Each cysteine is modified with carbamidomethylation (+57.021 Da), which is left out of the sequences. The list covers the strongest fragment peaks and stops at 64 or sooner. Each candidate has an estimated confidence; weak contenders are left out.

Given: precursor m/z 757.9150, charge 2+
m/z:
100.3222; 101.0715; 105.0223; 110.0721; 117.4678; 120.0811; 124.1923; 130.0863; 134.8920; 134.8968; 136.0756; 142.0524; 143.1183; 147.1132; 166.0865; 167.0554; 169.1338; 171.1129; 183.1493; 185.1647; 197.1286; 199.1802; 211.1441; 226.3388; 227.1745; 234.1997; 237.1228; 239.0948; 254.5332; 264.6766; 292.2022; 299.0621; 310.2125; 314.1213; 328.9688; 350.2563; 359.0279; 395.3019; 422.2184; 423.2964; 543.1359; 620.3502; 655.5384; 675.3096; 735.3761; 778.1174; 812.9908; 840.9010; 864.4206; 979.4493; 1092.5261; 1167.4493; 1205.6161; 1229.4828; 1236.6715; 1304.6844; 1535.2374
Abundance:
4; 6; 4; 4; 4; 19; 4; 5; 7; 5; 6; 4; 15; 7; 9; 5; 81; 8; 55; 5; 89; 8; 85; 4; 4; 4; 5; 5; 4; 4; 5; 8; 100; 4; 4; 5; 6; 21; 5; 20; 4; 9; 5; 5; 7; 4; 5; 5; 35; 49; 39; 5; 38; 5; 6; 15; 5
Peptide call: LPVLLDEDRVQAF
Certainty: 0.99
Mods: none
Chemical formula: C69H111N17O21
Error: +0.9 ppm
Bonds covered: 9 of 12
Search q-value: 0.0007
Protein: Mucin-2 (Fcgbpl1, E9PVG8)
Location: 920-932
Organism: Mus musculus
Specificity: one end was not made by the enzyme
Peak assignments:
- b3, 310.2125
- PV internal, 197.1286
- b2, 211.1441
- PV-CO internal, 169.1338
- a2, 183.1493
- y8, 979.4493
- y9, 1092.5261
- y10, 1205.6161
- y7, 864.4206
- a4, 395.3019
- b4, 423.2964
- Imm-F, 120.0811
- y11, 1304.6844
- y5, 620.3502
- y1, 166.0865
- LL-CO internal, 199.1802
- y6, 735.3761
- Imm-Q, 101.0715
- y2, 237.1228
- b3-H2O, 292.2022
- LL internal, 227.1745

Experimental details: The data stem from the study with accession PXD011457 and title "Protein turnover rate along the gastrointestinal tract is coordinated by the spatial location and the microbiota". Sample origin: Mus musculus. Sample conditions: treatment: germ-free. Enzymatic digestion was performed using trypsin. Fragmentation = HCD.